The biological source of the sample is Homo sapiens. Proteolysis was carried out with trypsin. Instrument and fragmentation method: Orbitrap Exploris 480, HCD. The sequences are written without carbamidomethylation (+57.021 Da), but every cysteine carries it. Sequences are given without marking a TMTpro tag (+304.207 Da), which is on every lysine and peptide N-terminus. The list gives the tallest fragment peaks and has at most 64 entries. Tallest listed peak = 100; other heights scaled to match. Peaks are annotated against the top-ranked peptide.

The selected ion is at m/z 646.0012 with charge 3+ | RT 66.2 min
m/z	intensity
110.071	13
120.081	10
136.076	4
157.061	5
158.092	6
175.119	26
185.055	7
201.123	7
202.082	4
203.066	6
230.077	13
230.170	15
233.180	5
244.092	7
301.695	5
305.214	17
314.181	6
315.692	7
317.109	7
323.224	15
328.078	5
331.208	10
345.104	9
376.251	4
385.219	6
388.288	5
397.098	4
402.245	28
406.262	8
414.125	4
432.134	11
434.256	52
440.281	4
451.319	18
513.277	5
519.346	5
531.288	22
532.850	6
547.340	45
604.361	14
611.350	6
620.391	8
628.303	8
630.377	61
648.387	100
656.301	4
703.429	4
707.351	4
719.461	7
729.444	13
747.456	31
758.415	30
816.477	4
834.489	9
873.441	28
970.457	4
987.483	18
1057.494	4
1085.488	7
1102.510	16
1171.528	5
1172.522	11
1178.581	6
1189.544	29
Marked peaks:
- y1-NH3, 158.092
- y1, 175.119
- internal SN(+0.98)-H2O, 185.055
- internal TV, 201.123
- internal N(+0.98)N-CO, 202.082
- internal SN(+0.98), 203.066
- internal N(+0.98)N, 230.077
- internal NE, 244.092
- intact tag, 305.214
- y3-NH3, 314.181
- internal SN(+0.98)N, 317.109
- y3, 331.208
- internal N(+0.98)ND, 345.104
- y4-NH3, 385.219
- y4, 402.245
- a1, 406.262
- internal SN(+0.98)ND, 432.134
- b1, 434.256
- y5-H2O, 513.277
- a2, 519.346
- y5, 531.288
- b2, 547.340
- a3, 620.391
- y6-NH3, 628.303
- b3-H2O, 630.377
- b3, 648.387
- a4, 719.461
- b4-H2O, 729.444
- b4, 747.456
- y7, 758.415
- b5-H2O, 816.477
- b5, 834.489
- y8, 873.441
- y9-NH3, 970.457
- y9, 987.483
- y10-NH3, 1085.488
- y10, 1102.510
- y11-H2O, 1171.528
- y11-NH3, 1172.522
- b8, 1178.581
- y11, 1189.544
Suggested sequence: ELTVSN(+0.98)NDINEAGVR
ID confidence: 95%
Alternatives: ELTVSNN(+0.98)DINEAGVR, 5%
Modified residues: deamidation on N6; Elemental formula: C74[13C]7H135N21[15N]2O31; From protein: Ribonuclease inhibitor (RNH1, P13489); Species: Homo sapiens; Observed mass: 1934.982 Da; Stretches of unproven order: I9-N10, G13-V14